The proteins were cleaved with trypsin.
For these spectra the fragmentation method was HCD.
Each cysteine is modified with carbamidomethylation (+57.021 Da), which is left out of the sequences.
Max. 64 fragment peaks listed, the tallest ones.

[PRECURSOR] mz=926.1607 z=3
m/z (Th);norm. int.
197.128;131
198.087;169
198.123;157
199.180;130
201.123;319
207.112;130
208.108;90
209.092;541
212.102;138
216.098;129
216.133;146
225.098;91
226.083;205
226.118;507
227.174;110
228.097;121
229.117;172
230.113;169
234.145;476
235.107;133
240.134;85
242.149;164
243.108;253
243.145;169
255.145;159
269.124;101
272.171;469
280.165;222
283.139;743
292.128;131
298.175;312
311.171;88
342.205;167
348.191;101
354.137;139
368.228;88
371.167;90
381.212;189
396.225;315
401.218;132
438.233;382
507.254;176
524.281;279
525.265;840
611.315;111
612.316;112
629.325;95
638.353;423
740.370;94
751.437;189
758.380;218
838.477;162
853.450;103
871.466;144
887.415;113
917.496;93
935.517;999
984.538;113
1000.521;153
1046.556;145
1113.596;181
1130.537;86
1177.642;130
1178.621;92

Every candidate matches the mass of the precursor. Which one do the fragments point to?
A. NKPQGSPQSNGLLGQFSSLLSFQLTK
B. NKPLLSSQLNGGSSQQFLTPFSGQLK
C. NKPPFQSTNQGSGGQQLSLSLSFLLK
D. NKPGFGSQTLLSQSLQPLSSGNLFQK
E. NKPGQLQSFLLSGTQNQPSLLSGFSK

E. For the b and y ions, the match counts are 2 for A, 1 for B, 1 for C, 1 for D and 11 for E.

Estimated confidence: 0.99
Assigned peaks: {"234.145": "y2", "381.212": "y3", "438.233": "y4", "525.265": "y5", "751.437": "y7", "935.517": "y9", "243.145": "b2", "638.353": "b6", "853.450": "b8", "1000.521": "b9", "1113.596": "b10", "216.133": "y2-H2O", "507.254": "y5-H2O", "917.496": "y9-H2O", "1046.556": "y10-NH3", "226.118": "b2-NH3", "311.171": "b6-NH3++", "198.087": "QS-H2O internal", "199.180": "LL-CO internal", "201.123": "LS internal", "207.112": "SF-CO internal", "212.102": "TQ-H2O internal", "216.098": "QS internal", "227.174": "LL internal", "230.113": "TQ internal", "235.107": "SF internal", "242.149": "QL internal", "243.108": "QN internal", "280.165": "PSL-H2O internal", "283.139": "PGQ internal", "292.128": "SGF internal", "298.175": "PSL internal", "348.191": "SFL internal", "371.167": "QNQ internal", "396.225": "PGQL internal", "524.281": "PGQLQ internal", "611.315": "PGQLQS internal"}